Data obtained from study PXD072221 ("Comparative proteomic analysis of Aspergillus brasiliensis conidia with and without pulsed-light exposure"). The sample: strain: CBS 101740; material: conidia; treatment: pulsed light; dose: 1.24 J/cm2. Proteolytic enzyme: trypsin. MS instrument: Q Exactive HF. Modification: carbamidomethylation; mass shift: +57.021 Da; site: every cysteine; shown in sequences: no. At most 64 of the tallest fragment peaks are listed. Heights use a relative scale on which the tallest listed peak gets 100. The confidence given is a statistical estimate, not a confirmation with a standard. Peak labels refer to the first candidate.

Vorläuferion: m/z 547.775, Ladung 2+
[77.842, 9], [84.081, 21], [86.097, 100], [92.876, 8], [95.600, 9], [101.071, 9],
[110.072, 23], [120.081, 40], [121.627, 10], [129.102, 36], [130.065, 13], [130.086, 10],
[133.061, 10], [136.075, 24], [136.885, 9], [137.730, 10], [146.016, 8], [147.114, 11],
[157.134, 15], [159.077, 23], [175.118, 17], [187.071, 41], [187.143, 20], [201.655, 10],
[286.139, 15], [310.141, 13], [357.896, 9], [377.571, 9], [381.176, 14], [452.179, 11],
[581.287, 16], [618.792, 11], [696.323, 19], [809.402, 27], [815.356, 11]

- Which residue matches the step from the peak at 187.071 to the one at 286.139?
  Between the peaks lies a gap of 99.068, matching valine (V), for which the residue mass is 99.068.

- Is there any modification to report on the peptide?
  Yep: dioxidation on M9.

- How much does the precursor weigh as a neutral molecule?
  Computed: 1093.535 Da. Method: (m/z − 1.00728) × 2.

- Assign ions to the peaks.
  84.081 imm(K-NH3) | 86.097 imm(L/I) | 129.102 y1-H2O | 130.086 y1-NH3 | 147.114 y1 | 159.077 a2 | 187.071 b2 | 286.139 b3 | 310.141 y2 | 381.176 y3 | 581.287 y5 | 696.323 y6 | 809.402 y7

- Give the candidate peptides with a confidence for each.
  DAVLDSLAM[Dioxidation]K (fairly high, 90%)

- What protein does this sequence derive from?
  LTD domain-containing protein (ASPBRDRAFT_61553, A0A1L9V2F2), residues 306 to 315.